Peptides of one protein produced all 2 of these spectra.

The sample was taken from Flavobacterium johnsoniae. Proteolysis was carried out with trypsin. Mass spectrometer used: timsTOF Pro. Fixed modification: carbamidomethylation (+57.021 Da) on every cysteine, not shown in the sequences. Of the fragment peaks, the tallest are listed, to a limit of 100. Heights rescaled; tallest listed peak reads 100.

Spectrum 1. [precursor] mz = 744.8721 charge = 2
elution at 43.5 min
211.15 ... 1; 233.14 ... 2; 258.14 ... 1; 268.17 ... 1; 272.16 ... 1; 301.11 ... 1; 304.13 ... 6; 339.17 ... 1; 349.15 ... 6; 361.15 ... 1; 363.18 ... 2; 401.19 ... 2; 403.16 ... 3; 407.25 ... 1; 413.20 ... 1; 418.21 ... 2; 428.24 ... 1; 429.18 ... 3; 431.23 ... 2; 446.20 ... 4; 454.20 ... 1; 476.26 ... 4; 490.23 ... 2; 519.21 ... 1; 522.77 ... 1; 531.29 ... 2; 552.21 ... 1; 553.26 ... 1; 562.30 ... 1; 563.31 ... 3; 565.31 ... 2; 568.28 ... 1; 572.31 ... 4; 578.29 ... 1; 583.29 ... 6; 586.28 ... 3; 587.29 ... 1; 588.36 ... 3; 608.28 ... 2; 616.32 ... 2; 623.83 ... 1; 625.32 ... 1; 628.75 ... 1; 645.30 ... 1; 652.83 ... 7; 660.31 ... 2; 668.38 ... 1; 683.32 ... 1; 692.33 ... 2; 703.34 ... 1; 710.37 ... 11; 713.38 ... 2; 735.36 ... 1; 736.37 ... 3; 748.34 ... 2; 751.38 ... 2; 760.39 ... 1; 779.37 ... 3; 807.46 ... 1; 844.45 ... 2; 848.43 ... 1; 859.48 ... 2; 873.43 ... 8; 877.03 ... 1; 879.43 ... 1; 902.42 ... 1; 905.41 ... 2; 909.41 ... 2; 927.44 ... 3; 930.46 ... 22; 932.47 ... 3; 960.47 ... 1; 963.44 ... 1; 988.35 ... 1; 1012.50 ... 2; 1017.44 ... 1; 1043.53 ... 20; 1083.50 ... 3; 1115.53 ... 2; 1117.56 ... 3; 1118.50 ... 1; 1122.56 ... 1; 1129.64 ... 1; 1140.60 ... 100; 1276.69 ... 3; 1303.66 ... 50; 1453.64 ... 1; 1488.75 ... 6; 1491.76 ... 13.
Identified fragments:
internal PL	211.15
y2-H2O	258.14
internal PLG	268.17
b3	349.15
y3	363.18
a4	418.21
b4-NH3	429.18
internal YPLG	431.23
b4	446.20
y5	563.31
b6	616.32
y6	710.37
precursor-NH3 2+	736.37
a7	751.38
b7	779.37
y7	873.43
b8-NH3	909.41
y8	930.46
y9	1043.53
y10-H2O	1122.56
y10	1140.60
y11	1303.66
First choice: ANYPLGYFSLSEK
Confidence in the match: near certain, 99%

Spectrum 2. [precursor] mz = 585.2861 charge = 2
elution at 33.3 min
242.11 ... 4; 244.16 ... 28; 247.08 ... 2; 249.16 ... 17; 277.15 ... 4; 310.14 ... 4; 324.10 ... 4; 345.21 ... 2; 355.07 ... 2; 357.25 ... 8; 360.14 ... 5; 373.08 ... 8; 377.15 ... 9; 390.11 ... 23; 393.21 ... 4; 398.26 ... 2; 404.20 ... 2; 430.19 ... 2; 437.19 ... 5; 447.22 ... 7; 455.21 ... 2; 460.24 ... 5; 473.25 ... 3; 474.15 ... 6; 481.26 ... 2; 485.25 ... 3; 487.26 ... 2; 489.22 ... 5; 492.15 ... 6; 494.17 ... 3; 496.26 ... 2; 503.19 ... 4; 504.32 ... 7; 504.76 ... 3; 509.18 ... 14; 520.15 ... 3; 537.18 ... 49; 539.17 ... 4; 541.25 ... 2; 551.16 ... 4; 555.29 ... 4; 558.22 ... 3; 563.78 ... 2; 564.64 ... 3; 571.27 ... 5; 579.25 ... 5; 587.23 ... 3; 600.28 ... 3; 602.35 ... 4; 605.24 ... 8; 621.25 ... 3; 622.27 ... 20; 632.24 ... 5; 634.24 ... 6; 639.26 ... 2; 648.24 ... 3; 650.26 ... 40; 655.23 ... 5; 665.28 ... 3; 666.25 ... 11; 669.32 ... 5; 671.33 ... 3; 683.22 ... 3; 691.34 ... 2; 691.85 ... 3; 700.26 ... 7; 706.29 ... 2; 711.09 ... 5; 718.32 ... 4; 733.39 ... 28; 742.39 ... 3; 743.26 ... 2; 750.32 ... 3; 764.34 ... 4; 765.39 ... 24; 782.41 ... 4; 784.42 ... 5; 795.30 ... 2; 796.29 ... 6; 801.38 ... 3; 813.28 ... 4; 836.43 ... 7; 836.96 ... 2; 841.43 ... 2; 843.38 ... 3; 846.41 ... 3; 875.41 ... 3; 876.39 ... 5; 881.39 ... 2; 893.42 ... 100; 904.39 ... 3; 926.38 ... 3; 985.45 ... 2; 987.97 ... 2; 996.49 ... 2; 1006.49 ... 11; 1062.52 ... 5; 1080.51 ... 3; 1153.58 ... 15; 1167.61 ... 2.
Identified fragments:
y2	244.16
a2	249.16
b2	277.15
y3	357.25
internal NDF	377.15
internal CND	390.11
b3	437.19
y7 2+	447.22
internal ICND	503.19
y4	504.32
internal CNDF	537.18
b5-H2O	648.24
b5	666.25
y6	733.39
b6-H2O	795.30
b6-NH3	796.29
y7-H2O	875.41
y7-NH3	876.39
y7	893.42
y8	1006.49
First choice: YICNDFIPK
Confidence in the match: near certain, 99%

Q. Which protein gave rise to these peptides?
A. DUF4249 domain-containing protein (SAMN05444388_10681, A0A1M5PXD9).

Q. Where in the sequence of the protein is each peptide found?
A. YICNDFIPK (95-103), ANYPLGYFSLSEK (253-265).

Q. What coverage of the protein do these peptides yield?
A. 22 of 273 amino acid residues (8%).